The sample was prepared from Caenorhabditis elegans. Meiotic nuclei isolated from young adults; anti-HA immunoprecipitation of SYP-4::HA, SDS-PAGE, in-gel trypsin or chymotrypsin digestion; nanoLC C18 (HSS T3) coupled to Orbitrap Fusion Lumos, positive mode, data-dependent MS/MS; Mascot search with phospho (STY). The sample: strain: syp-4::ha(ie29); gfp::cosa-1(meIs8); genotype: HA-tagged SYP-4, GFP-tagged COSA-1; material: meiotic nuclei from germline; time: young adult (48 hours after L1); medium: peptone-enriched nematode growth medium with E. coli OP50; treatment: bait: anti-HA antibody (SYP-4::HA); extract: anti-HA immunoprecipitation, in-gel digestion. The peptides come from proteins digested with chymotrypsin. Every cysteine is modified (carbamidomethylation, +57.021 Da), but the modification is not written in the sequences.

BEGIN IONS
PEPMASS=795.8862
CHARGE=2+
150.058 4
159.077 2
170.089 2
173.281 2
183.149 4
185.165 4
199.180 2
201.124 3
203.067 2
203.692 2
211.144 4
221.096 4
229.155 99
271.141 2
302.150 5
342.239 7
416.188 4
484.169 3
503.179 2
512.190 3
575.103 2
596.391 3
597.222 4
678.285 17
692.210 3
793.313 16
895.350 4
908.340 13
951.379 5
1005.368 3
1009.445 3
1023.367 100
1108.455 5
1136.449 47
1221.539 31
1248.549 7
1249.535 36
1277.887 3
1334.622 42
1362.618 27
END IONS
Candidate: GRSDFDDDDIILPL, high
Modifications: none
Elemental formula: C69H107N17O26
Source protein: Extracellular serine/threonine protein kinase CeFam20 (famk-1, Q9XTW2)
Position in protein: 393-406
Protein's organism: Caenorhabditis elegans
Observed mass: 1589.758 Da
Marked peaks: [(229.155, "y2"), (342.239, "y3"), (416.188, "b4"), (678.285, "b6"), (793.313, "b7"), (908.340, "b8"), (1023.367, "b9"), (512.190, "b9^2+"), (1136.449, "b10"), (1249.535, "b11"), (1362.618, "b12"), (211.144, "y2-H2O"), (503.179, "b9-H2O^2+"), (1108.455, "a10"), (1221.539, "a11"), (1334.622, "a12"), (203.067, "internal SD")]